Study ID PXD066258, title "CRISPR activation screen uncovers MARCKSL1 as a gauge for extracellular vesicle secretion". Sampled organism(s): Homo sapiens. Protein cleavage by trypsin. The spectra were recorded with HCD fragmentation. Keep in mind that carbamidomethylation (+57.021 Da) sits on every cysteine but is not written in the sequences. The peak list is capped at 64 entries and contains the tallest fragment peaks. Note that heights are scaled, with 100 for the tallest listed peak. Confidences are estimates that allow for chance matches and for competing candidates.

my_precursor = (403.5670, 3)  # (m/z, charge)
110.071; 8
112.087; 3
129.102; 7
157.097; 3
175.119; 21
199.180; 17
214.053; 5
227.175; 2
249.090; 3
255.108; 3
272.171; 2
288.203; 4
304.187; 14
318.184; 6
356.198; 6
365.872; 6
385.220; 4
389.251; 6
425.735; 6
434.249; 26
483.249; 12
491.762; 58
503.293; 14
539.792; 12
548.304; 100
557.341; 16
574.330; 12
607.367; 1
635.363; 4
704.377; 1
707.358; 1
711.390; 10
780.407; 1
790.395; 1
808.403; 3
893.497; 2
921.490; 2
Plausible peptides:
- LLDRHANTIR: very strong
Modifications: none; Molecular formula: C51H89N19O15; Monoisotopic mass: 1207.6786 Da; Intensity explained: 85%; Precursor neutral mass: 1207.679 Da
Peak assignments:
110.071; 8 "imm. H"
112.087; 3 "imm. R-NH3"
129.102; 7 "none"
157.097; 3 "none"
175.119; 21 "y1+"
199.180; 17 "a2+"
214.053; 5 "none"
227.175; 2 "b2+"
249.090; 3 "none"
255.108; 3 "none"
272.171; 2 "none"
288.203; 4 "y2+"
304.187; 14 "none"
318.184; 6 "b5++"
356.198; 6 "y6++"
365.872; 6 "y9+++"
385.220; 4 "int LDR"
389.251; 6 "y3+"
425.735; 6 "y7-NH3++"
434.249; 26 "y7++"
483.249; 12 "y8-NH3++"
491.762; 58 "y8++"
503.293; 14 "y4+"
539.792; 12 "y9-NH3++"
548.304; 100 "y9++"
557.341; 16 "none"
574.330; 12 "y5+"
607.367; 1 "a5+"
635.363; 4 "b5+"
704.377; 1 "none"
707.358; 1 "none"
711.390; 10 "y6+"
780.407; 1 "none"
790.395; 1 "none"
808.403; 3 "none"
893.497; 2 "a8+"
921.490; 2 "b8+"